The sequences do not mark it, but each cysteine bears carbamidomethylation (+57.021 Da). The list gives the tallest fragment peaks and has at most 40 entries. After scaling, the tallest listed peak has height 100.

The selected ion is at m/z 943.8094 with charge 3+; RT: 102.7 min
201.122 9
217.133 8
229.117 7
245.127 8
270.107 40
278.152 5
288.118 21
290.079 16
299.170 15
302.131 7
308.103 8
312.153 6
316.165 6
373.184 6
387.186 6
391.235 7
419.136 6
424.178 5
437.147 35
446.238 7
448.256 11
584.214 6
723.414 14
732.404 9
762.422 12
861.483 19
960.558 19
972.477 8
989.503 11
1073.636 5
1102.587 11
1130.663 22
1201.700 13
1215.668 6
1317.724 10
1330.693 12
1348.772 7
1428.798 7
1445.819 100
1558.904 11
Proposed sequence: GTEVTAEFCEFLPFAGIVVNTRPFK (confidence 0.99)
Elemental formula: C131H197N31O37S | Calculated monoisotopic mass: 2828.4207 Da | Precursor error: -5.1 ppm | Explained intensity: 81% | Protein: Rhamnogalacturonan lyase domain-containing protein (NITMOv2_3655, A0A0K2GHF5) | Protein positions: 104-128 | Protein's organism: Nitrospira moscoviensis | Order taken from the database: G1-E3, T5-F11, N20-R22, P23-K25
Labelled peaks: 391.235 (y3 +PFK), 762.422 (y6 +NTR), 861.483 (y7 +V), 960.558 (y8 +V), 1073.636 (y9 +I), 1130.663 (y10 +G), 1201.700 (y11 +A), 1348.772 (y12 +F), 1445.819 (y13 +P), 723.414 (y13^2+), 1558.904 (y14 +L), 288.118 (b3 +GTE), 387.186 (b4 +V), 1428.798 (y13-17), 989.503 (y17-17^2+), 270.107 (b3-18), 201.122 (internal-VT), 217.133 (internal-PF-28), 229.117 (internal-EV), 245.127 (internal-PF), 290.079 (internal-CE), 302.131 (internal-TAE), 308.103 (internal-FC), 316.165 (internal-PFA), 373.184 (internal-PFAG), 419.136 (internal-EFC-18), 437.147 (internal-EFC), 584.214 (internal-FCEF)

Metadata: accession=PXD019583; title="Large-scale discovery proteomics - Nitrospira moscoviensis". The analysed material came from Nitrospira moscoviensis. Conditions of this sample: run type: fraction series; strain: M-1; genome: NZ_CP011801.1; material: cells; medium: NOB mineral salts medium with nitrite; setting: membrane bioreactor, steady state; extract: soluble protein fraction, high pH reversed-phase fractionated; fraction: high pH fraction 8. The sample was digested using trypsin. The data come from Q Exactive.